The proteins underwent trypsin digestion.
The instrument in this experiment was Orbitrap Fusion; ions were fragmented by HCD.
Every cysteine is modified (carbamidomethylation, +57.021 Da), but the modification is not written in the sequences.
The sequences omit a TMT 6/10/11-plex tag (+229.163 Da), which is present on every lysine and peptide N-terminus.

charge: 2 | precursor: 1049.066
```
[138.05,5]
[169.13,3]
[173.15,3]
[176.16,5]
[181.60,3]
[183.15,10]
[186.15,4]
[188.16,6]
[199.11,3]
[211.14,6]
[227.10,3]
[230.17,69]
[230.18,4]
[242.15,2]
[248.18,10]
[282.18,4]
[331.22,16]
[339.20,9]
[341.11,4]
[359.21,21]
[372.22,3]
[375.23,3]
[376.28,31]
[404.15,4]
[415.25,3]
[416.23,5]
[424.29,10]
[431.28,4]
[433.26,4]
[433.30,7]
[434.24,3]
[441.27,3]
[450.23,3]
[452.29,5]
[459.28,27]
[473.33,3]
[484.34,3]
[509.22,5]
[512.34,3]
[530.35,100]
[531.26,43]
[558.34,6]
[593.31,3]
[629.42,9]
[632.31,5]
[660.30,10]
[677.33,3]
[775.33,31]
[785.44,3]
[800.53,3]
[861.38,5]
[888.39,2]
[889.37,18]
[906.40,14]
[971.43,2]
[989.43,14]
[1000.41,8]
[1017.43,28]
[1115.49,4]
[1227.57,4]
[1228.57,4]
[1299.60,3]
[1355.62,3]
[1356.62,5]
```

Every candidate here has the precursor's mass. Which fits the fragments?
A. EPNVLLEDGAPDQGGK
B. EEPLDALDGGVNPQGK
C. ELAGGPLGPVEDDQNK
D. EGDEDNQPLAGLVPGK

Final answer: D, EGDEDNQPLAGLVPGK. Matching the b and y ions to the spectrum gives 3 for A, 3 for B, 2 for C and 13 for D.

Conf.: high, 99%
Assigned peaks: 183.15 [internal PL-CO]; 211.14 [internal PL]; 230.17 [cleaved tag]; 242.15 [internal LAG]; 282.18 [internal PLA]; 331.22 [a1]; 339.20 [internal QPL]; 359.21 [b1]; 376.28 [y1]; 416.23 [b2]; 433.30 [y2]; 452.29 [internal PLAGL]; 512.34 [y3-H2O]; 530.35 [y3]; 531.26 [b3]; 629.42 [y4]; 632.31 [a4]; 660.30 [b4]; 775.33 [b5]; 861.38 [a6]; 889.37 [b6]; 989.43 [a7]; 1000.41 [b7-NH3]; 1017.43 [b7]; 1227.57 [b9]; 1228.57 [b9 isotope]; 1355.62 [b11]